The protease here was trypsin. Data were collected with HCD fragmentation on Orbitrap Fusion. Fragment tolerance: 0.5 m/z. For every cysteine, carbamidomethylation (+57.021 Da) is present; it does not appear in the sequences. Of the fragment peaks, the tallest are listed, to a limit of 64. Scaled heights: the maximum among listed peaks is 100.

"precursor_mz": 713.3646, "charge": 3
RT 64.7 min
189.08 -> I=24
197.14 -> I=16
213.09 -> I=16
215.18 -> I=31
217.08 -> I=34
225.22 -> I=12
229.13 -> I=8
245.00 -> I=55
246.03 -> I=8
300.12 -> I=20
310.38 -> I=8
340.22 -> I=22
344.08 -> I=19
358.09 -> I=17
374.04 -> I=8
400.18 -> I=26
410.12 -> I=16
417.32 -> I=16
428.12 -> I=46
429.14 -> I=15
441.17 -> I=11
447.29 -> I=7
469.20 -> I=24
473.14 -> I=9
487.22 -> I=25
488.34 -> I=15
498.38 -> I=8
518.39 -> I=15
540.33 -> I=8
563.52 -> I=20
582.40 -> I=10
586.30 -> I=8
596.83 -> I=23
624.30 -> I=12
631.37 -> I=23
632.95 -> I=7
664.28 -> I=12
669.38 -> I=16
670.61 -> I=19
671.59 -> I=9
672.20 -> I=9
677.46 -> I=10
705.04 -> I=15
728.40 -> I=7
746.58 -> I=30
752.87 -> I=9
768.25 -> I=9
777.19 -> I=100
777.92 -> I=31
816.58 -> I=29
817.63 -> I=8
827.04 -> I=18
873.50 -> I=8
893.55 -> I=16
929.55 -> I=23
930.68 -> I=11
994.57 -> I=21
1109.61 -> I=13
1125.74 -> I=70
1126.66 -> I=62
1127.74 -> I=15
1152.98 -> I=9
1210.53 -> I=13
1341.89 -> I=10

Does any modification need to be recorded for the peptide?
None.

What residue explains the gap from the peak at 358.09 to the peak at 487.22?
Observed 129.13, residue mass 129.04, matched to glutamate (E).

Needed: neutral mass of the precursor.
2137.072 Da; that is (m/z − 1.00728) times 3.

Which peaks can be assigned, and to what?
215.18 → a2
225.22 → b2-H2O
300.12 → y3-NH3
340.22 → b3-H2O
358.09 → b3
374.04 → y4
469.20 → b4-H2O
487.22 → b4
498.38 → b10-H2O^2
563.52 → y11^2
582.40 → y6
586.30 → b5
632.95 → y19^3
669.38 → y7
670.61 → y20^3 or y14^2
728.40 → y15^2
777.19 → y16^2
816.58 → y8
817.63 → y8 iso1
929.55 → y9
930.68 → y9 iso1
1125.74 → y11
1126.66 → y11 iso1

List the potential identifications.
#1 ELDEVPDSGAPVIFSAHGVAK, probability 99%

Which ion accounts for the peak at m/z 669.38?
The ion observed at m/z 669.38 is y7. It represents the last 7 residues (SAHGVAK), charge 1+.

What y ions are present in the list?
y4, y6, y7, y8, y9, y11, y15, y16 and y19.

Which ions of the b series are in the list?
b3, b4 and b5.